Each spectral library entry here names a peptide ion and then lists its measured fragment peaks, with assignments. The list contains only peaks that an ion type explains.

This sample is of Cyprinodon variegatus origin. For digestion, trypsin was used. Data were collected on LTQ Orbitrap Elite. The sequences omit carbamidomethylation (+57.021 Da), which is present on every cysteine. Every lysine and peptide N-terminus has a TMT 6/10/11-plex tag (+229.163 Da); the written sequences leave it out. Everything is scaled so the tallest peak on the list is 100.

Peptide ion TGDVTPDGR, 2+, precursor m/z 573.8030
[112.087, 7][imm R-17] [158.092, 11][y1-17] [175.119, 21][y1] [185.092, 4][internal PD-28] [213.087, 10][internal PD] [215.114, 10][y2-17]
[230.170, 32][whole tag] [232.140, 100][y2] [270.108, 5][internal PDG] [303.223, 5][a1] [314.135, 2][internal TPD] [330.141, 7][y3-17]
[331.218, 7][b1] [388.240, 3][b2] [427.194, 22][y4-17] [444.220, 11][y4] [503.266, 61][b3] [528.241, 5][y5-17]
[545.266, 5][y5] [602.335, 23][b4] [644.335, 23][y6] [675.387, 9][a5] [685.372, 3][b5-18] [703.383, 16][b5]
[800.431, 3][b6] [816.386, 9][y8] [915.461, 16][b7] [1146.594, 34][p]
Confidence: firm